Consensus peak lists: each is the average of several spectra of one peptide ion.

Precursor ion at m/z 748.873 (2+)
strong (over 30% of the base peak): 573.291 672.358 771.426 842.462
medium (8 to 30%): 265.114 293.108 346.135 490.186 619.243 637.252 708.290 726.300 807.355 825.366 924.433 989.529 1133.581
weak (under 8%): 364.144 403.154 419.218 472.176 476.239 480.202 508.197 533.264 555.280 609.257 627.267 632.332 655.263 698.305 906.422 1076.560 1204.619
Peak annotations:
- 573.29: y7
- 672.36: y8
- 842.46: y10
- 771.43: y9
- 989.53: y11
- 708.29: b7-H2O
- 825.37: b8
- 265.11: a2
- 726.30: b7
- 1133.58: y13
- 924.43: b9
- 807.36: b8-H2O
- 637.25: b6-H2O
- 490.19: b5-H2O
- 346.14: b3-H2O
- 293.11: b2
- 655.26: b6
- 508.20: b5
- 1204.62: y14
- 1076.56: y12
- 555.28: y7-H2O
- 364.14: b3
- 403.15: b4-H2O
- 476.24: y6
- 906.42: b9-H2O
- 698.31: a7
- 419.22: y5
- 627.27: a6
- 480.20: a5
Leading candidate: EYAGSFAVVPGSGAGK [very strong]
Chemical formula: C67H101N17O22; Calculated monoisotopic mass: 1495.7307 Da; Matched intensity: 94%; Backbone bonds with an ion: 10 of 15; Order not fixed by the main ion series: E1-Y2, S12-K16

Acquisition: Taxon: Zea mays. Fragment ions were generated by CID.